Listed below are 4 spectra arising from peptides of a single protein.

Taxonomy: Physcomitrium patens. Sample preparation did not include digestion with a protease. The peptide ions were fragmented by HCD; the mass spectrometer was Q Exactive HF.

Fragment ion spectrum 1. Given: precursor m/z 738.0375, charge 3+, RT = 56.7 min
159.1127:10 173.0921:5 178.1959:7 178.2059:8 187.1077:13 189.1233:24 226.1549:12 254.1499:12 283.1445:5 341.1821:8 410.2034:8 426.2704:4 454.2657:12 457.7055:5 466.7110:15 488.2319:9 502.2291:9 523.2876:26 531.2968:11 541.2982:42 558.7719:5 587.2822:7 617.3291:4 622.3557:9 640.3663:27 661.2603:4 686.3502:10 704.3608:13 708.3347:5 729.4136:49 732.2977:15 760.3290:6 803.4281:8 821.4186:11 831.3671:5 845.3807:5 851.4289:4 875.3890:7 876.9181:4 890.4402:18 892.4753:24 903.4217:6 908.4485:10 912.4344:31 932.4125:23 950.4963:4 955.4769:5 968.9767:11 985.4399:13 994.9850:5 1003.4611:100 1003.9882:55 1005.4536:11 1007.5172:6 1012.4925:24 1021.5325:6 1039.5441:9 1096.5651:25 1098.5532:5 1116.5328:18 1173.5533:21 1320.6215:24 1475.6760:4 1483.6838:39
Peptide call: ATVKMGGDDGALGFYPKDISVA
Est. probability: 99%
Peaks accounted for:
ion	m/z
y2	189.1233
y7	729.4136
y8	892.4753
y9	1039.5441
y10	1096.5651
b2	173.0921
b5	531.2968
b9	875.3890
b10	932.4125
b10^2	466.7110
b11^2	502.2291
b12	1116.5328
b12^2	558.7719
b13	1173.5533
b13^2	587.2822
b14	1320.6215
b15	1483.6838
b18^2	912.4344
b19^2	968.9767
b20^2	1012.4925
y9-18	1021.5325
b3-18	254.1499
b10-18^2	457.7055
b11-18	985.4399
b18-18^2	903.4217
b20-17^2	1003.9882
int(SV-28)	159.1127
int(SV)	187.1077
int(PK)	226.1549
int(PKD)	341.1821
int(PKDI)	454.2657
int(PKDIS)	541.2982
int(PKDISV)	640.3663

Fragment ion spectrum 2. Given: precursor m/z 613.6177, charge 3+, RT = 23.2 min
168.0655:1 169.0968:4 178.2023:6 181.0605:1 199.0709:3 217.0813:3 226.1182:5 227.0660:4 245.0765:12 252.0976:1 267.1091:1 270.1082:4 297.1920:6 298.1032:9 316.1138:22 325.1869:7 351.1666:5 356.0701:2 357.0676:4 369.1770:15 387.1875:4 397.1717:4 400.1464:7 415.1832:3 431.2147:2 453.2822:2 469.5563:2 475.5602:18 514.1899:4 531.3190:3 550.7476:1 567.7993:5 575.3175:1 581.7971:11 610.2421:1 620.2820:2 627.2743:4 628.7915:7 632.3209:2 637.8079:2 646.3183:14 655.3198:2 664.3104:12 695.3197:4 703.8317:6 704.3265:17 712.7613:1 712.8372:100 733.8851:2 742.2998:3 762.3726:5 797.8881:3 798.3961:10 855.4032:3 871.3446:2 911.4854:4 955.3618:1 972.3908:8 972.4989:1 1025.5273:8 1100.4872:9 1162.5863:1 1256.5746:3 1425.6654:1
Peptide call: EDAVPAGVKTEDINHED
Est. probability: 99%
Peaks accounted for:
ion	m/z
y3	400.1464
y4	514.1899
y5	627.2743
y6	742.2998
y7	871.3446
y8	972.3908
y9	1100.4872
y9^2	550.7476
y11	1256.5746
y11^2	628.7915
y12^2	664.3104
y13^2	712.8372
y14^2	762.3726
y15^2	797.8881
y16^2	855.4032
b2	245.0765
b3	316.1138
b4	415.1832
y5-17	610.2421
y8-17	955.3618
y11-17^2	620.2820
y13-18^2	703.8317
y13-17^2	704.3265
b2-18	227.0660
b3-18	298.1032
b4-18	397.1717
a2	217.0813
a4	387.1875
int(PA)	169.0968
int(PAG)	226.1182
int(HE)	267.1091
int(VPAG)	325.1869
int(PAGVK)	453.2822

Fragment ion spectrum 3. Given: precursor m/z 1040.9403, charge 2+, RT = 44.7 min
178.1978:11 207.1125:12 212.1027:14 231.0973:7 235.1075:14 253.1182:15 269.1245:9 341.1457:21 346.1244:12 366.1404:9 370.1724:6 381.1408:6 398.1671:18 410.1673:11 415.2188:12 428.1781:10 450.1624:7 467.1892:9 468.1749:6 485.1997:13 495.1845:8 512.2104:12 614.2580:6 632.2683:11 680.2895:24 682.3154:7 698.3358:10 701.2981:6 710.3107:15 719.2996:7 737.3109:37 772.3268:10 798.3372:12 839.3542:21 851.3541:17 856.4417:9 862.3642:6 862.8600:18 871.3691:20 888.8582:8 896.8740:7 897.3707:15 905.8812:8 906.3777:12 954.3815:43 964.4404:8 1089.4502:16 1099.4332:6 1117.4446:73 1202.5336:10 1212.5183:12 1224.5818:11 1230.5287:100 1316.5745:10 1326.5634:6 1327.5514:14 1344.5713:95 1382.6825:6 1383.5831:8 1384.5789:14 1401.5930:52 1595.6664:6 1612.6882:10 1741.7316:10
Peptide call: TEDINHEDYLNGPNESFS
Est. probability: 99%
Peaks accounted for:
ion	m/z
y2	253.1182
y6	680.2895
y7	737.3109
y8	851.3541
y9	964.4404
b2	231.0973
b3	346.1244
b6	710.3107
b7	839.3542
b8	954.3815
b9	1117.4446
b10	1230.5287
b11	1344.5713
b12	1401.5930
b12^2	701.2981
b14	1612.6882
b15	1741.7316
b15^2	871.3691
y2-18	235.1075
y7-18	719.2996
b9-18	1099.4332
b10-18	1212.5183
b11-18	1326.5634
b11-17	1327.5514
b12-18	1383.5831
b12-17	1384.5789
b14-17	1595.6664
b14-17^2	798.3372
b15-18^2	862.3642
b15-17^2	862.8600
b16-18^2	905.8812
b16-17^2	906.3777
a6	682.3154
a9	1089.4502
a10	1202.5336
a11	1316.5745
int(PN)	212.1027
int(NGP)	269.1245
int(PNE)	341.1457
int(GPNE)	398.1671
int(PNES)	428.1781

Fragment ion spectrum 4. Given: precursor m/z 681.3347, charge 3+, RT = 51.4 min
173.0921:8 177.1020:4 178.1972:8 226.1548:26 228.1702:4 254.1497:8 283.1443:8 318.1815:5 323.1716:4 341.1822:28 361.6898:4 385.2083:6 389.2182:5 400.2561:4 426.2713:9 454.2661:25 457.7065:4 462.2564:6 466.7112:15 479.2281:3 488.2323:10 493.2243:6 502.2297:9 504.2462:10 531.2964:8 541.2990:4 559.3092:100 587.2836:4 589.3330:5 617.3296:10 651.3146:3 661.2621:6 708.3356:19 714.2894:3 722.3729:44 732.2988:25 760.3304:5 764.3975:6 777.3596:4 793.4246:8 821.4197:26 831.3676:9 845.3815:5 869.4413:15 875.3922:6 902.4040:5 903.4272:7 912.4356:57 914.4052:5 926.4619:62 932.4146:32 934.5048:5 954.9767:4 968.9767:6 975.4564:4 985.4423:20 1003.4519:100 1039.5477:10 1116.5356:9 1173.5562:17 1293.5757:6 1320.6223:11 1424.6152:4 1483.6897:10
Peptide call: ATVKMGGDDGALGFYPKDIS
Est. probability: 99%
Peaks accounted for:
ion	m/z
y4	462.2564
y5	559.3092
y6	722.3729
y6^2	361.6898
y7	869.4413
y8	926.4619
y9	1039.5477
b2	173.0921
b4	400.2561
b5	531.2964
b7^2	323.1716
b9	875.3922
b10	932.4146
b10^2	466.7112
b11	1003.4519
b11^2	502.2297
b12	1116.5356
b13	1173.5562
b13^2	587.2836
b14	1320.6223
b15	1483.6897
b18^2	912.4356
b19^2	968.9767
y5-18	541.2990
b3-18	254.1497
b10-18	914.4052
b10-18^2	457.7065
b11-18	985.4423
b11-18^2	493.2243
b18-18^2	903.4272
a11	975.4564
int(PK)	226.1548
int(VK)	228.1702
int(LGF)	318.1815
int(PKD)	341.1822
int(YPK)	389.2182
int(PKDI)	454.2661
int(YPKD)	504.2462

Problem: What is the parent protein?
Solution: Plastocyanin, chloroplastic (PETE, Q9SXW9).

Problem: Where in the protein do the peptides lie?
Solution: ATVKMGGDDGALGFYPKDIS (72-91), ATVKMGGDDGALGFYPKDISVA (72-93), EDAVPAGVKTEDINHED (114-130), TEDINHEDYLNGPNESFS (123-140).

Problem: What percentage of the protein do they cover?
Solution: Coverage: 49 of 168 residues, 29%.